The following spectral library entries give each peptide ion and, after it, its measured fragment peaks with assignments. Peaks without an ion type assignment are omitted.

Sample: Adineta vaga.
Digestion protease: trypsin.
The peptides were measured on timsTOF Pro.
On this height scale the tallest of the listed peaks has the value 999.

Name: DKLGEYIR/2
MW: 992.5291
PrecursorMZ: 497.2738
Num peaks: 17
226.121 27 b2-H2O
244.130 28 b2
300.155 18 internal LGE
339.202 71 b3-H2O
350.136 25 internal GEY
357.214 60 b3
434.240 63 y3-NH3
439.759 41 y7^2
451.267 152 y3
463.220 28 internal LGEY
488.265 31 prec-H2O^2
488.756 14 prec-NH3^2
580.310 70 y4
620.310 36 y5-NH3
637.331 999 y5
706.345 19 b6
750.414 853 y6
Conf.: very strong

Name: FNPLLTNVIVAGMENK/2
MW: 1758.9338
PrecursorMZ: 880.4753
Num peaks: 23
262.119 120 b2
324.230 110 internal PLL
444.262 146 a4
472.257 250 b4
557.341 63 a5
568.316 101 b5-NH3
578.260 222 y5
585.337 213 b5
638.389 147 internal PLLTNV
649.296 308 y6
740.914 139 y14-H2O^2
748.366 225 y7
749.919 844 y14^2
750.420 999 y14^2+i
783.411 92 b7-NH3
861.446 292 y8
871.962 81 prec-NH3^2
882.461 149 b8-NH3
899.499 194 b8
960.519 129 y9
1074.555 192 y10
1175.607 479 y11
1288.700 144 y12
Conf.: very strong

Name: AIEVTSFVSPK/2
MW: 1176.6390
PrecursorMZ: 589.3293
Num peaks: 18
244.164 130 y2
247.146 50 internal FV
286.177 34 a3
314.172 238 b3
318.144 48 internal TSF-H2O
331.198 353 y3
334.179 45 internal SFV
336.157 42 internal TSF
413.239 44 b4
430.268 183 y4
435.222 71 internal VTSF
577.336 271 y5
664.367 485 y6
747.405 62 y7-H2O
765.413 999 y7
864.482 765 y8
975.516 93 y9-H2O
993.525 973 y9
Conf.: very strong

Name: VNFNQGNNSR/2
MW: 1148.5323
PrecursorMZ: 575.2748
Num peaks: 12
262.150 73 y2
475.230 135 b4
547.257 884 y5
566.271 208 prec-H2O^2
566.762 72 prec-NH3^2
658.296 75 y6-NH3
675.316 555 y6
772.334 310 y7-NH3
789.360 999 y7
936.428 628 y8
1033.446 120 y9-NH3
1050.475 164 y9
Conf.: very strong